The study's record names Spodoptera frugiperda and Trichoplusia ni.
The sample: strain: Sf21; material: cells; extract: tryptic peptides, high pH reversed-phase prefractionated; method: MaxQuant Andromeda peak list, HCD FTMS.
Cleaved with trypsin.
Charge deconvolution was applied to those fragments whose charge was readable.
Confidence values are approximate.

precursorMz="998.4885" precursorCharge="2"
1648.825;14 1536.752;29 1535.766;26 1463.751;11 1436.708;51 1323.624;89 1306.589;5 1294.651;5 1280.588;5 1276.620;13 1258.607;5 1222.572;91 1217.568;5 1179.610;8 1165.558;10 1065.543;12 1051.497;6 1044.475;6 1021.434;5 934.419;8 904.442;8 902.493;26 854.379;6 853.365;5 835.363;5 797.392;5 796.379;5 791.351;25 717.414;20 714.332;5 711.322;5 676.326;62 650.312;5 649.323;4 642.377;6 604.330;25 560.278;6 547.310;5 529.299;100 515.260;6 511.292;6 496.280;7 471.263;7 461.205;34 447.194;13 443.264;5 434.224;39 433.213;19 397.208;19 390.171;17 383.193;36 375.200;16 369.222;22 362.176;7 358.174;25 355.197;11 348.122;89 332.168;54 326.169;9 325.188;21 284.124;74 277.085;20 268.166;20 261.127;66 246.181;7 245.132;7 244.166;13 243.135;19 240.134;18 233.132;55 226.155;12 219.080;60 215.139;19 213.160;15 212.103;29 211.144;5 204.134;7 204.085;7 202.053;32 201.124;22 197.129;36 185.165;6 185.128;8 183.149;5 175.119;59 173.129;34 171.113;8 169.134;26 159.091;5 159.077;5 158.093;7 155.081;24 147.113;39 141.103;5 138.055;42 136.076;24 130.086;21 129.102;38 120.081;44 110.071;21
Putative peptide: AM(ox)EIVLTGNFIDATEAER [99%]
Mods: oxidation on M2 | Formula: C85H138N22O31S | Calculated mass: 1994.9619 Da | Measured neutral mass: 1994.962 Da
Interpreted peaks:
* 1222.572 = y11
* 348.122 = b3
* 1323.624 = y12
* 284.124 = b3-CH4SO
* 676.326 = y6
* 219.080 = b2
* 175.119 = y1
* 1436.708 = y13
* 120.081 = imm. F
* 461.205 = b4
* 1535.766 = y14
* 791.351 = y7
* 358.174 = y3-NH3
* 155.081 = b2-CH4SO
* 433.213 = a4
* 397.208 = b4-CH4SO
* 390.171 = int(M(ox)EI)
* 375.200 = y3
* 1648.825 = y15
* 1165.558 = y10
* 904.442 = y8
* 158.093 = y1-NH3
* 496.280 = b5-CH4SO
* 1051.497 = y9
* 560.278 = b5
* 1306.589 = y12-NH3